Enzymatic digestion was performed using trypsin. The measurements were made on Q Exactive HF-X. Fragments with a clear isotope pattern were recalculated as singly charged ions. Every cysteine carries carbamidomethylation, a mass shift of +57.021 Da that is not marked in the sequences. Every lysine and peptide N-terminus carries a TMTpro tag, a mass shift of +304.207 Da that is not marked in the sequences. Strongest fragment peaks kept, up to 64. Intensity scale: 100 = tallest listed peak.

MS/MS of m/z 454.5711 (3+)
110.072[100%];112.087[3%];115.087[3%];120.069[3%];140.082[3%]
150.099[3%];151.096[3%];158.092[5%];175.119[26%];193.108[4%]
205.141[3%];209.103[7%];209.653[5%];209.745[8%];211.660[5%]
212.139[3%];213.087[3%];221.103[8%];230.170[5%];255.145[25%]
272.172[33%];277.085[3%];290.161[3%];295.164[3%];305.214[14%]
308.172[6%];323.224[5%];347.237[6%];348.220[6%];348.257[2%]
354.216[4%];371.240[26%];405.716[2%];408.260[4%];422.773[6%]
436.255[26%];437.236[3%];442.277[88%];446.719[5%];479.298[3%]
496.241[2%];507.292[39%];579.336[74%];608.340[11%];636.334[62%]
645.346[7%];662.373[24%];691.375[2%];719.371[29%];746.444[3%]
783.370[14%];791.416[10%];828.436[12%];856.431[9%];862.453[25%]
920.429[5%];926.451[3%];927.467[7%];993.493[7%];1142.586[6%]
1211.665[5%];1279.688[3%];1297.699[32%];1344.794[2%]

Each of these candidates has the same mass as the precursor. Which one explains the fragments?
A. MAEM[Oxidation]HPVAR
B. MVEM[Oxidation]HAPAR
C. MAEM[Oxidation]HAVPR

Answer C: MAEM[Oxidation]HAVPR.

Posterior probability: 99%
Fragment assignments:
  175.119 y1
  272.172 y2
  371.240 y3
  442.277 y4
  579.336 y5
  926.451 y8
  436.255 b1
  507.292 b2
  636.334 b3
  783.370 b4
  920.429 b5
  496.241 b6^2+
  158.092 y1-NH3
  255.145 y2-NH3
  354.216 y3-NH3
  662.373 y6-CH4SO
  791.416 y7-CH4SO
  862.453 y8-CH4SO
  719.371 b4-CH4SO
  856.431 b5-CH4SO
  927.467 b6-CH4SO
  408.260 a1
  479.298 a2
  608.340 a3
  209.103 internal HA
  277.085 internal EM[Oxidation]
  308.172 internal HAV
  110.072 immonium H
  112.087 immonium R-NH3
  305.214 cleaved tag